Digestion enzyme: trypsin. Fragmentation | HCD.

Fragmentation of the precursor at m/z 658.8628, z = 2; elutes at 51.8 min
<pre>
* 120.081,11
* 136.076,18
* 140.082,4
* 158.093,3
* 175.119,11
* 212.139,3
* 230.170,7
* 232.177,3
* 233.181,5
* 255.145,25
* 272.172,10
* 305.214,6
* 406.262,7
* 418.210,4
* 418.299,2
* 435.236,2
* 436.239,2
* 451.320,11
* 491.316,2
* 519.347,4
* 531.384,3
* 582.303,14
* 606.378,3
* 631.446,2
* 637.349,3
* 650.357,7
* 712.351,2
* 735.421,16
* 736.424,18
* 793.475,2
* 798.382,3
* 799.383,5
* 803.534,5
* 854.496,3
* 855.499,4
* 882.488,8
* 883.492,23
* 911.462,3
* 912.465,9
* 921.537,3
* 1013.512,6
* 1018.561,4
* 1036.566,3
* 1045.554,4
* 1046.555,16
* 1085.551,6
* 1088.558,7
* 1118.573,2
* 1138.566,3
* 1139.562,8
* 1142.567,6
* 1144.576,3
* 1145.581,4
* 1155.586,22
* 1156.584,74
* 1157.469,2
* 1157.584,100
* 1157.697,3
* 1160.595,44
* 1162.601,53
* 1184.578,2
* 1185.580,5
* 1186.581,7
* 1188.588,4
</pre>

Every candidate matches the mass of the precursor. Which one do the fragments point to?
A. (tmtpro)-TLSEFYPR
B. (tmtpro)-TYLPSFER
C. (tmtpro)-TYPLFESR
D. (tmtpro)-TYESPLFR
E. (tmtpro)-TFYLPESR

Best fit: A
Counting the matched b and y ions gives 12 for A, 3 for B, 3 for C, 3 for D and 3 for E.

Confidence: 0.99
Marked peaks: 175.119 is y_1, 272.172 is y_2, 435.236 is y_3, 582.303 is y_4, 798.382 is y_6, 911.462 is y_7, 406.262 is b_1, 519.347 is b_2, 606.378 is b_3, 735.421 is b_4, 882.488 is b_5, 1045.554 is b_6, 158.093 is y_1-NH3, 255.145 is y_2-NH3, 418.210 is y_3-NH3, 854.496 is a_5, 120.081 is immonium F, 136.076 is immonium Y, 305.214 is tag ion